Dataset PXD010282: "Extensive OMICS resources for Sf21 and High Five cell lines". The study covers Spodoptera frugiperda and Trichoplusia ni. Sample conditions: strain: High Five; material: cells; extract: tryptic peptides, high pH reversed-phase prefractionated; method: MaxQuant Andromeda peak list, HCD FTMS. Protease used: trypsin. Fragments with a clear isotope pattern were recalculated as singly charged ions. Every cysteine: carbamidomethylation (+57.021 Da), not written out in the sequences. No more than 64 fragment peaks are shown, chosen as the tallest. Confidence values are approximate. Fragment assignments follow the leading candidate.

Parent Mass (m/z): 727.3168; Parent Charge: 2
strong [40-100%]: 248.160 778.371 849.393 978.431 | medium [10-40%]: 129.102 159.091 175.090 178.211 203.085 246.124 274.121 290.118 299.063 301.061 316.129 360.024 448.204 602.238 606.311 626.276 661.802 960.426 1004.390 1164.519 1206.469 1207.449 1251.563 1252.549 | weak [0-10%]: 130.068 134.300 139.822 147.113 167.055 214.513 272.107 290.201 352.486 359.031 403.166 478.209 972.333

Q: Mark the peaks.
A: y1 +K 147.113, y2 +T 248.160, y4 +DD 478.209, y5 +K 606.311, y7 +GD 778.371, y8 +A 849.393, y9 +E 978.431, y10 +W 1164.519, y11 +S 1251.563, y11++ 626.276, y12++ +A 661.802, b2 +MA 203.085, b3 +S 290.118, b11 1206.469, y1-H2O 129.102, y9-H2O 960.426, b3-H2O 272.107, a2 175.090, internal-SW-CO 246.124, internal-SW 274.121, internal-WE 316.129, W immonium 159.091

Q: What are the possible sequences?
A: MASWEAGDKDDTK [almost certain, 99%]